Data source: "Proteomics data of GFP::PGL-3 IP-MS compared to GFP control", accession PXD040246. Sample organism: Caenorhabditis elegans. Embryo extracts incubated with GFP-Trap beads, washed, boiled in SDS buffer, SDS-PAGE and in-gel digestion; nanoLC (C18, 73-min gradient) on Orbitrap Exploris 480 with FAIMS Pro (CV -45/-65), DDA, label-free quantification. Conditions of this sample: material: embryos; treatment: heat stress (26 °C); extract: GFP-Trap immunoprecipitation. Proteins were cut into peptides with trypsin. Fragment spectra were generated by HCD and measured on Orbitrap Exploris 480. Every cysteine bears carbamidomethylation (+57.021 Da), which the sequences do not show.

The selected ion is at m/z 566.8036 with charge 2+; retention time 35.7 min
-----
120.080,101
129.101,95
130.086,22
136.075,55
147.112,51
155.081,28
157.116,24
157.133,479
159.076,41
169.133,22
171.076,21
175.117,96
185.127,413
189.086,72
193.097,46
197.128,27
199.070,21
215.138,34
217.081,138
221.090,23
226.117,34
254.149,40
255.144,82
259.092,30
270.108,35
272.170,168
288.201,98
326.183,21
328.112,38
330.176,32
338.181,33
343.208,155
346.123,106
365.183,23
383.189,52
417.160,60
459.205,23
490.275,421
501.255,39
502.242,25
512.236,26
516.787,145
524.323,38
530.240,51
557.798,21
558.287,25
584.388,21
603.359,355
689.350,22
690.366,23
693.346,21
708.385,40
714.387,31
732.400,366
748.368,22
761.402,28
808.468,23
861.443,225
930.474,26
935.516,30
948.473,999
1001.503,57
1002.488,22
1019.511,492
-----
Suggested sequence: IASEEIFAPR, 99%
Modifications: none | Theoretical neutral mass: 1131.5924 Da | Mass error: +0.2 ppm | Bond coverage: 8 of 9 | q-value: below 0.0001 | Organism: Caenorhabditis elegans | Neutral mass: 1131.593 Da
Fragment assignments: 175.117: y1; 272.170: y2; 343.208: y3; 490.275: y4; 603.359: y5; 732.400: y6; 948.473: y8; 1019.511: y9; 185.127: b2; 530.240: b5; 255.144: y2-NH3; 326.183: y3-NH3; 714.387: y6-H2O; 1001.503: y9-H2O; 1002.488: y9-NH3; 501.255: y9-H2O++; 254.149: b3-H2O; 383.189: b4-H2O; 512.236: b5-H2O; 157.133: a2; 557.798: precursor-H2O++; 558.287: precursor-NH3++; 159.076: internal-AS; 189.086: internal-SE-CO; 199.070: internal-SE-H2O; 217.081: internal-SE; 259.092: internal-EE; 328.112: internal-SEE-H2O; 346.123: internal-SEE; 417.160: internal-ASEE; 459.205: internal-SEEI; 120.080: F immonium